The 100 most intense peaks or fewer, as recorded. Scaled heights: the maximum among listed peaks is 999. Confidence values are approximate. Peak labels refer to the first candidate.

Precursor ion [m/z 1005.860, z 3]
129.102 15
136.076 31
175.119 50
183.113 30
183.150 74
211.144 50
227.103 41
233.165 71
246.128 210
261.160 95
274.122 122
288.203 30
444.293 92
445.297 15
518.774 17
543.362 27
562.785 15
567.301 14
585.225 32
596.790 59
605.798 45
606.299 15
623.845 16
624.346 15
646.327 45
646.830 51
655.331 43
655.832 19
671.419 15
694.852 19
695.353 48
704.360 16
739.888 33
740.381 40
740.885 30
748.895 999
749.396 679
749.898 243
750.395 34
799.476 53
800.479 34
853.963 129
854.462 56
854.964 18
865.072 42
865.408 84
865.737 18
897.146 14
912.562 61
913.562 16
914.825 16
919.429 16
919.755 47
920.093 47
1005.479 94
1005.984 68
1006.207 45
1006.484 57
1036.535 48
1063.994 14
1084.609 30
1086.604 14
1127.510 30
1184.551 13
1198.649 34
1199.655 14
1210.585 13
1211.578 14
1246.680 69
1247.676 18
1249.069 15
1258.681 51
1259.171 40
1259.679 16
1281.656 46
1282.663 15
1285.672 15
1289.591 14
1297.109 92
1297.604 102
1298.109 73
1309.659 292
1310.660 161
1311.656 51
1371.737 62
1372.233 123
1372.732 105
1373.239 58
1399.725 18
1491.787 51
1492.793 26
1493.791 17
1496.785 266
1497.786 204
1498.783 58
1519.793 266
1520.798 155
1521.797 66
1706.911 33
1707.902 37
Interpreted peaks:
* 175.119 = y_1
* 288.203 = y_2
* 444.293 = y_4
* 543.362 = y_5
* 671.419 = y_6
* 799.476 = y_7
* 912.562 = y_8
* 1084.609 = y_10
* 1198.649 = y_11
* 1285.672 = y_12
* 1399.725 = y_14
* 1496.785 = y_15
* 748.895 = y_15²⁺
* 1706.911 = y_17
* 853.963 = y_17²⁺
* 1258.681 = y_24²⁺
* 1371.737 = y_26²⁺
* 914.825 = y_26³⁺
* 274.122 = b_2
* 1210.585 = b_10
* 605.798 = b_10²⁺
* 1309.659 = b_11
* 655.331 = b_11²⁺
* 1519.793 = b_13
* 739.888 = y_15-H2O²⁺
* 740.381 = y_15-NH3²⁺
* 596.790 = b_10-H2O²⁺
* 646.327 = b_11-H2O²⁺
* 694.852 = b_12-H2O²⁺
* 695.353 = b_12-NH3²⁺
* 246.128 = a_2
* 1281.656 = a_11
* 183.150 = internal LP-CO
* 211.144 = internal LP
* 227.103 = internal PE
* 624.346 = internal PERQL
* 445.297 = y_4 isotope
* 606.299 = b_10²⁺ isotope
* 646.830 = b_11-H2O²⁺ isotope
* 655.832 = b_11²⁺ isotope
* 740.885 = y_15-NH3²⁺ isotope
* 749.396 = y_15²⁺ isotope
* 749.898 = y_15²⁺ 2nd isotope
* 750.395 = y_15²⁺ 3rd isotope
* 800.479 = y_7 isotope
* 854.462 = y_17²⁺ isotope
* 854.964 = y_17²⁺ 2nd isotope
* 913.562 = y_8 isotope
* 1199.655 = y_11 isotope
* 1211.578 = b_10 isotope
* 1282.663 = a_11 isotope
* 1310.660 = b_11 isotope
* 1311.656 = b_11 2nd isotope
* 1372.233 = y_26²⁺ isotope
* 1372.732 = y_26²⁺ 2nd isotope
* 1373.239 = y_26²⁺ 3rd isotope
* 1497.786 = y_15 isotope
* 1498.783 = y_15 2nd isotope
* 1520.798 = b_13 isotope
* 1521.797 = b_13 2nd isotope
* 1707.902 = y_17 isotope
Sequences that fit: {"C[+57.0215]LPEPERQLSVPIPGGSNGDIQQVGVIR": 0.99}
Calculated monoisotopic mass: 3014.5608 Da
Share of listed intensity explained: 79%
From protein: E3 ubiquitin-protein ligase TRIM33 (TRIM33, Q9UPN9)
Taxon: Homo sapiens
Order not fixed by the main ion series: C1-L2, P3-E4, P5-S10, P12-I13, G19-D20, G25-V26

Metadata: Sample: Homo sapiens. The sample: strain: K562; material: cytoplasmic fraction; extract: total protein; method: nanoLC-MS/MS Q Exactive Plus, data-dependent. enzyme=trypsin. Fragment ions were generated by HCD.